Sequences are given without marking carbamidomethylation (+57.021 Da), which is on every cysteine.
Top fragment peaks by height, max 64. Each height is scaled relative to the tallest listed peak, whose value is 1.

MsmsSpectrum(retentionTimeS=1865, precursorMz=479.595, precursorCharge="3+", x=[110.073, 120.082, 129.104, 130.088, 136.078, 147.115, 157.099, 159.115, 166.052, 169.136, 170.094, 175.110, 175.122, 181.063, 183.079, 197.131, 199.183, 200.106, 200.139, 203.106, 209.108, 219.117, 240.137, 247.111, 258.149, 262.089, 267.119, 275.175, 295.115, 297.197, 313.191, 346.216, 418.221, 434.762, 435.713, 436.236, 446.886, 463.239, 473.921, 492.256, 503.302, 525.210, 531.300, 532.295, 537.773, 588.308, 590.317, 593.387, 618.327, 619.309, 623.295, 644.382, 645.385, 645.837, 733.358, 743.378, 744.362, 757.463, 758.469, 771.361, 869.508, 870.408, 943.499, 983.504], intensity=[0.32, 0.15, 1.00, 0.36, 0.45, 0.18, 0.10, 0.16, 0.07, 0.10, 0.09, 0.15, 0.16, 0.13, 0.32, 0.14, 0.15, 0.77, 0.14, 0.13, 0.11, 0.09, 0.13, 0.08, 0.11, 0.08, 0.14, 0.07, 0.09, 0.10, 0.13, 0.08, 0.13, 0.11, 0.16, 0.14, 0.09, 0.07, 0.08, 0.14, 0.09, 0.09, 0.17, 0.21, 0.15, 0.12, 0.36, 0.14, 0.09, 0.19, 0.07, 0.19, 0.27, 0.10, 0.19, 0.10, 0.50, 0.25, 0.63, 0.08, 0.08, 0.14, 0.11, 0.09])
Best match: KEPVLHDDLTNR
Conf.: 99%
Formula: C61H101N19O21; Calculated mass: 1435.7419 Da; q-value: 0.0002; Stretches of unproven order: K1-E2, P3-V4, L9-N11
Explained peaks: imm. H = 110.073, y1 = 175.122, b2-H2O = 240.137, b2 = 258.149, b5-H2O²⁺ = 275.175, y7²⁺ = 435.713, parent-NH3³⁺ = 473.921, y8²⁺ = 492.256, y4 = 503.302, y10²⁺ = 590.317, y5 = 618.327, y11-H2O²⁺ = 645.837, y6 = 733.358, y8 = 983.504

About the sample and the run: Recorded for this sample: material: bacterial cells; medium: meat simulation medium; time: exponential growth phase. Enzyme: trypsin. MS2 spectra: HCD, acquired on Q Exactive HF-X.